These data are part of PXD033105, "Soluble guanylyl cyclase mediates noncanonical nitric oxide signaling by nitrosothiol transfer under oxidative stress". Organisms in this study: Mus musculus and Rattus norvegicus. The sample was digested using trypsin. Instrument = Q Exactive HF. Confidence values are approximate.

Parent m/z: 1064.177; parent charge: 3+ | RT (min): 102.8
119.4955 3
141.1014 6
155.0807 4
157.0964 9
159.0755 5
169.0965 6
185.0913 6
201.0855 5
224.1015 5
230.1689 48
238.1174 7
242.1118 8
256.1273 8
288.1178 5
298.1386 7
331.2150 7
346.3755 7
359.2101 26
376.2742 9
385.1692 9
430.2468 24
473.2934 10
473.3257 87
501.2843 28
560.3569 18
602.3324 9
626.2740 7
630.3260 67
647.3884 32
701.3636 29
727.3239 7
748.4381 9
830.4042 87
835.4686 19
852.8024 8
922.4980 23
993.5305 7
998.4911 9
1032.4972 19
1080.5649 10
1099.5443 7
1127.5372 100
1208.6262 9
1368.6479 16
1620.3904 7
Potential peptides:
1) [+229.1629]-EAAEAEPAEPGSPSAETEGASASSTSSPK[+229.1629] - secure
Mods: a TMT 6/10/11-plex tag on the N-terminus and a TMT 6/10/11-plex tag on K29 | Calculated mass: 3189.5203 Da | Explained intensity: 95% | Cleavages seen: 19 of 28 | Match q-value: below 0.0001 | Protein: Myristoylated alanine-rich C-kinase substrate (Marcks, P30009) | Protein's organism: Rattus norvegicus
Fragment matches: 376.2742 y1, 473.3257 y2, 560.3569 y3, 647.3884 y4, 748.4381 y5, 835.4686 y6, 922.4980 y7, 993.5305 y8, 1080.5649 y9, 1208.6262 y11, 1032.4972 y20²⁺, 359.2101 b1, 430.2468 b2, 501.2843 b3, 630.3260 b4, 701.3636 b5, 830.4042 b6, 998.4911 b8, 1127.5372 b9, 1368.6479 b12, 331.2150 a1, 473.2934 a3, 602.3324 a4, 1099.5443 a9, 141.1014 int PA-CO, 155.0807 int PG, 157.0964 int SP-CO, 159.0755 int SA, 169.0965 int PA, 185.0913 int SP, 201.0855 int AE, 224.1015 int PGS-H2O, 238.1174 int PSA-H2O, 242.1118 int PGS, 256.1273 int PSA, 288.1178 int SAE, 298.1386 int AEP, 385.1692 int PSAE, 230.1689 intact tag